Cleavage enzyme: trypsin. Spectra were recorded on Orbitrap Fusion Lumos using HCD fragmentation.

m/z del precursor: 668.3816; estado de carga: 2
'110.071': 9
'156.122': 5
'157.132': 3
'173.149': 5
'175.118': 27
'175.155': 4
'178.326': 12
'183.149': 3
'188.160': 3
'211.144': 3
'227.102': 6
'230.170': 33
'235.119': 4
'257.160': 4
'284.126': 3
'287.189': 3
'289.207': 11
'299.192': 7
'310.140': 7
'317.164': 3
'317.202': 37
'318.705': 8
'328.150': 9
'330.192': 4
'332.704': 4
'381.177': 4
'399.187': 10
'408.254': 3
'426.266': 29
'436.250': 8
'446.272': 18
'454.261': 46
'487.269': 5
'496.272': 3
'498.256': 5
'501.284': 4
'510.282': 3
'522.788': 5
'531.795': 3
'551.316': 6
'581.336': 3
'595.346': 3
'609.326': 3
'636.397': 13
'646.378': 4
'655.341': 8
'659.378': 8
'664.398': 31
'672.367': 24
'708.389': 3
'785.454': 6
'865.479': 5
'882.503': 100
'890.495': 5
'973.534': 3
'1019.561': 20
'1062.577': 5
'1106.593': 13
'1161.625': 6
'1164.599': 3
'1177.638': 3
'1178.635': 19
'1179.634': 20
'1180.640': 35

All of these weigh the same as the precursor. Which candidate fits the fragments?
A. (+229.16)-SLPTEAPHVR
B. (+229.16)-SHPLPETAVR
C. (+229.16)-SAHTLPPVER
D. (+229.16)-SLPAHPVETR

Candidate B. In terms of matched b and y ions, the counts are 9 for A, 16 for B, 6 for C and 6 for D.

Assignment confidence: very strong, 99%
Marked peaks: 110.071 -> imm. H, 175.118 -> y(1), 183.149 -> int. PL-CO, 211.144 -> int. PL, 227.102 -> int. PE, 230.170 -> tag ion, 235.119 -> int. HP, 257.160 -> y(2)-NH3, 289.207 -> a(1), 310.140 -> int. PET-H2O, 317.202 -> b(1), 328.150 -> int. PET, 399.187 -> int. PETA, 426.266 -> a(2), 436.250 -> b(2)-H2O, 446.272 -> y(4), 454.261 -> b(2), 487.269 -> b(7)-H2O(2+), 496.272 -> b(7)(2+), 498.256 -> int. PETAV, 501.284 -> y(9)-H2O(2+), 510.282 -> y(9)(2+), 522.788 -> b(8)-H2O(2+), 531.795 -> b(8)(2+), 551.316 -> b(3), 581.336 -> b(9)(2+), 609.326 -> int. PLPETA, 646.378 -> b(4)-H2O, 655.341 -> y(6)-NH3, 659.378 -> precursor-H2O(2+), 664.398 -> b(4), 672.367 -> y(6), 785.454 -> y(7), 865.479 -> y(8)-NH3, 882.503 -> y(8), 890.495 -> b(6), 973.534 -> b(7)-H2O, 1019.561 -> y(9), 1062.577 -> b(8)